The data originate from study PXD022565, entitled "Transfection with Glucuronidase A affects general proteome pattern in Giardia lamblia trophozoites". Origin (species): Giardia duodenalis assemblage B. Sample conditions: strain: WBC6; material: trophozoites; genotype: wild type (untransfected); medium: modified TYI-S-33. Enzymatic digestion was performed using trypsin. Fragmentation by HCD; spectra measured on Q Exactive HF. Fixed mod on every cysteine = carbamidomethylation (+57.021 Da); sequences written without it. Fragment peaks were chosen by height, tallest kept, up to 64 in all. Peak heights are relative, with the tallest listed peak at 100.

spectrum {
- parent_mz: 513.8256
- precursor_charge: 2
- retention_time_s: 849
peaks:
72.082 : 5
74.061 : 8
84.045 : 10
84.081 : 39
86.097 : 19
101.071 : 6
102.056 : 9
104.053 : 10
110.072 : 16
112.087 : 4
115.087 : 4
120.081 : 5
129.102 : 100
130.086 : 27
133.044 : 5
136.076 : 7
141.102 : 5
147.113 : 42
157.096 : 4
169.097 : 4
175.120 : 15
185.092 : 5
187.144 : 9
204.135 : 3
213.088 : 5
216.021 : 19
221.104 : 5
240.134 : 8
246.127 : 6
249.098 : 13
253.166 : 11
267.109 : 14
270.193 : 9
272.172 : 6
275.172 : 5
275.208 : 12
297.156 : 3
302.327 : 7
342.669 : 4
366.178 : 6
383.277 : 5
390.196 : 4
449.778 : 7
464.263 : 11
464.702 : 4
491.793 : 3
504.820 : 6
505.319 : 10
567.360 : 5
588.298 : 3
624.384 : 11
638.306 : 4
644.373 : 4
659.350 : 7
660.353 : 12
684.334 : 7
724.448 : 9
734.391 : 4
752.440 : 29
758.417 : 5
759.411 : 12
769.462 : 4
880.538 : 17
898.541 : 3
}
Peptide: IRLPSGQKK, very high, 99%
Formula: C45H83N15O12
Monoisotopic mass: 1025.6346 Da
Error: +2.0 ppm
Explained intensity: 53%
Backbone bonds with an ion: 6 of 8
Stretches of unproven order: I1-R2, P4-S5
Assigned peaks:
147.11 → y1
275.21 → y2
644.37 → y6
270.19 → b2
383.28 → b3
567.36 → b5
624.38 → b6
752.44 → b7
880.54 → b8
129.10 → y1-H2O
130.09 → y1-NH3
253.17 → b2-NH3
724.45 → a7
504.82 → p-H2O(2+)
84.05 → imm Q-NH3
84.08 → imm K-NH3
86.10 → imm L/I
101.07 → imm Q
112.09 → imm R-NH3